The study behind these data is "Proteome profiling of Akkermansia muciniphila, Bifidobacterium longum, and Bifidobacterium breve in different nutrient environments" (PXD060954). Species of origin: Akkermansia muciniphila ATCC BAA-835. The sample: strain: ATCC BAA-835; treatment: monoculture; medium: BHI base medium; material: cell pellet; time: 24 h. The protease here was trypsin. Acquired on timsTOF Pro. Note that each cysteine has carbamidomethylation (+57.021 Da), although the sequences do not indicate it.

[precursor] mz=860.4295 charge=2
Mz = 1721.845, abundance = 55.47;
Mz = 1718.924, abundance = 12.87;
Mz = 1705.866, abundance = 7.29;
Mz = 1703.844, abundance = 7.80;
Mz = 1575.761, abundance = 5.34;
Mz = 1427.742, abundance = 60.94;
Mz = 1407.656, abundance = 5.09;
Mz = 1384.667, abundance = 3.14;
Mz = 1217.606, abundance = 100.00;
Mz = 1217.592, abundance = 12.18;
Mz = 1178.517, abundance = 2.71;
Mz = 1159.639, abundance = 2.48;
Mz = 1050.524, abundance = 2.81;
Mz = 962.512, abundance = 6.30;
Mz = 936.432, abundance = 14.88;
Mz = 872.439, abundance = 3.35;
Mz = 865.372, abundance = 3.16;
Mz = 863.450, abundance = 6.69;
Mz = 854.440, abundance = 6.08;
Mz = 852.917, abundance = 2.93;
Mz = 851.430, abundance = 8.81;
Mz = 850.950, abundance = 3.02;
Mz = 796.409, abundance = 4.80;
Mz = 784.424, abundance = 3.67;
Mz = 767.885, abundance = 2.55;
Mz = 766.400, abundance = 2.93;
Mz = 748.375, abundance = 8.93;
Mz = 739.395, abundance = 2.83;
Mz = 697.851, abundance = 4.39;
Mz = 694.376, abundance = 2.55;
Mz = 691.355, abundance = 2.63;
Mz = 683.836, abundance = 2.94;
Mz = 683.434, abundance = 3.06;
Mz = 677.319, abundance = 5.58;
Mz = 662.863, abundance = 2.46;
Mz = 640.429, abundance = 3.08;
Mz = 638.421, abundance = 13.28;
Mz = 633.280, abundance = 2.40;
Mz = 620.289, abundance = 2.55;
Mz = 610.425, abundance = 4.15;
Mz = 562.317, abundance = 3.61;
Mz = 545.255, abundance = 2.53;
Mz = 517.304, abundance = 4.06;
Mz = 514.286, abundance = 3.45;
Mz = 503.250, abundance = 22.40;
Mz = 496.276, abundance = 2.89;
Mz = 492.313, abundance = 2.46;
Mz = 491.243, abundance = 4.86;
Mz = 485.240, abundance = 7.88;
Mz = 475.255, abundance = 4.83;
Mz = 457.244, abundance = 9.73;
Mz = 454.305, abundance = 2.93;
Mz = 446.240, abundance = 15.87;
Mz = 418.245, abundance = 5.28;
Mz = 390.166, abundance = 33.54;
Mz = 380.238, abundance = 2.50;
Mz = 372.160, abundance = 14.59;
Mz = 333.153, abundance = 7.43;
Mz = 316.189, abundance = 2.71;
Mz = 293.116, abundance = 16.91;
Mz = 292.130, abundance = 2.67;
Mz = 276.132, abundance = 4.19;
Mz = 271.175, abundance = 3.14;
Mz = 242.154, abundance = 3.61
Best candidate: EYPIPAIGDDEM[Oxidation]LIK - 0.90
Mods: oxidation on M12 | Calculated monoisotopic mass: 1718.8437 Da | Bond coverage: 4 of 14 | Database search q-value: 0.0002 | From protein: Alcohol dehydrogenase zinc-binding domain protein (Amuc_2116, B2UPP7) | Position in protein: 20-34 | Measured neutral mass: 1718.844 Da
Matched peaks: y11 (1217.606) | y13 (1427.742) | b3 (390.166) | b4 (503.250) | b2 (293.116) | y8 (936.432) | b3-H2O (372.160) | parent-H2O²⁺ (851.430) | b4-H2O (485.240) | a4 (475.255) | b7 (784.424) | y8-CH4SO (872.439)